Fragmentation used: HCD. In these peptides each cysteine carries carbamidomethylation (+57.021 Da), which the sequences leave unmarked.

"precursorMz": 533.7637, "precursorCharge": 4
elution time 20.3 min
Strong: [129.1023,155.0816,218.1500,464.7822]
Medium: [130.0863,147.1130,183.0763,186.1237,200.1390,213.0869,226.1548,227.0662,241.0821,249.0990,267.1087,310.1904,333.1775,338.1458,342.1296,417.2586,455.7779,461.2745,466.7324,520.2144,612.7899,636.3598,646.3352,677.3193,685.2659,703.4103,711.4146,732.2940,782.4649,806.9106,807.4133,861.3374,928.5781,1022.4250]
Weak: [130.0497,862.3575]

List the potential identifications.
(pyro)-QAAEHPDEVEDPKNKKDAK - very high

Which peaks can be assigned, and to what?
147.11 -> y1 +K, 218.15 -> y2 +A, 333.18 -> y3 +D, 461.27 -> y4 +K, 703.41 -> y6 +NK, 464.78 -> y8++ +PK, 310.19 -> y8+++, 806.91 -> y14++, 183.08 -> b2 +(pyro)-QA, 520.21 -> b5 +AEH, 732.29 -> b7 +PD, 861.34 -> b8 +E, 129.10 -> y1-H2O, 130.09 -> y1-NH3, 200.14 -> y2-H2O, 455.78 -> y8-H2O++, 155.08 -> a2, 213.09 -> PD internal, 226.15 -> PK internal, 249.10 -> EH-H2O internal, 267.11 -> EH internal, 338.15 -> AEH internal, 342.13 -> PDE internal, 685.27 -> PDEVED internal, 711.41 -> PKNKKD internal, 807.41 -> y14++ M+1

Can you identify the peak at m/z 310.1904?
The peak at m/z 310.1904 is assigned to y8+++, which represents the last 8 residues (PKNKKDAK), charge 3+.

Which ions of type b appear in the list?
b2, b5, b7 and b8.